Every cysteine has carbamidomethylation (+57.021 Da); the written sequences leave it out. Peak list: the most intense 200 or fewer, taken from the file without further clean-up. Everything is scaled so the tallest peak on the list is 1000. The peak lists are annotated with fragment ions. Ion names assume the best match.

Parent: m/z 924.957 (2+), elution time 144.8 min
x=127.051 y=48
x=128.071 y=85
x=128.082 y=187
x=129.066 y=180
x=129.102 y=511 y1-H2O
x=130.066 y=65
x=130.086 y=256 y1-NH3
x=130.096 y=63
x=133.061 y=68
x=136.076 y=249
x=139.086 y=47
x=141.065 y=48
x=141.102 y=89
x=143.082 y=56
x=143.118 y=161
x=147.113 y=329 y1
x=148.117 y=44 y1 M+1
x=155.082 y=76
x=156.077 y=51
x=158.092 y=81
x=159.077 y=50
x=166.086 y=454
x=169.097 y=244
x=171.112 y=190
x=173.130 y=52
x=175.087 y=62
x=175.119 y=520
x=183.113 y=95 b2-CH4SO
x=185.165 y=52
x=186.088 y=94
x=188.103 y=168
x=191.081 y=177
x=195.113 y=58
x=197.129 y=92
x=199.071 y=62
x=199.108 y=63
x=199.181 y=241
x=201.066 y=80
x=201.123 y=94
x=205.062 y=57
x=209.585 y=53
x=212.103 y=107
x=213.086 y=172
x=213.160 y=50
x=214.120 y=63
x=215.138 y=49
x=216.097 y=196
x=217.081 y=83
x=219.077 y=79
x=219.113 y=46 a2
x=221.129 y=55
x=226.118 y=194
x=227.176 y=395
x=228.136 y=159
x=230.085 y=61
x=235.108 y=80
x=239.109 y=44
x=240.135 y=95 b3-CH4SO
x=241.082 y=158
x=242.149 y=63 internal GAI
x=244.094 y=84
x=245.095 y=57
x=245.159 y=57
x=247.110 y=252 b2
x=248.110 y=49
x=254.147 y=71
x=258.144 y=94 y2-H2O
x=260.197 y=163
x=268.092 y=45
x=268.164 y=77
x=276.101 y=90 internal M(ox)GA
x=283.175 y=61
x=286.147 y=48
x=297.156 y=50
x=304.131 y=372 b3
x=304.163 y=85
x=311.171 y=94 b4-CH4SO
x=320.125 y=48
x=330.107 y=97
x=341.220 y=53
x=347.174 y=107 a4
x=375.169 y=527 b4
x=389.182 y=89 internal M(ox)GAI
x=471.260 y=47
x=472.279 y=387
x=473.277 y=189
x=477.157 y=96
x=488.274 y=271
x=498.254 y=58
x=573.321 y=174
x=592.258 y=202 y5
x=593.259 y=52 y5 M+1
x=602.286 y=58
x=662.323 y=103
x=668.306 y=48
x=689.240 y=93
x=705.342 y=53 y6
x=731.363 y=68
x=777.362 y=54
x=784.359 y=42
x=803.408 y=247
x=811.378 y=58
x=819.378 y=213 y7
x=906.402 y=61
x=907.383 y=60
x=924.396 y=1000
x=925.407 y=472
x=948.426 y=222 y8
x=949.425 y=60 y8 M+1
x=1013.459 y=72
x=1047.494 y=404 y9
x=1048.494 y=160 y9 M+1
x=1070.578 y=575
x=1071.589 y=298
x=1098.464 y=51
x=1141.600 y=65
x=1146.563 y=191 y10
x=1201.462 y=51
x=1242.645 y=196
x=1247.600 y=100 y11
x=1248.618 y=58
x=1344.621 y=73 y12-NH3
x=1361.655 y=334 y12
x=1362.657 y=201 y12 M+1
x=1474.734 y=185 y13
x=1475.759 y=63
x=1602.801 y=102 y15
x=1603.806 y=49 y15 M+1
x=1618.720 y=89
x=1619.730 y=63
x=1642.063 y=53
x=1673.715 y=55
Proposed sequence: VM(ox)GAINTVVENLNDSEK
Confidence: almost certain
Chemical formula: C76H129N21O30S; Monoisotopic mass: 1847.8935 Da; Matched intensity: 31%; Bonds covered: 12 of 16; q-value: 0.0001; Precursor neutral mass: 1847.899 Da

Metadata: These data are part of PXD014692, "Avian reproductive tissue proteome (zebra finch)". The sample was taken from Taeniopygia guttata. Proteolysis was carried out with trypsin. Instrument = Q Exactive; fragmentation = HCD.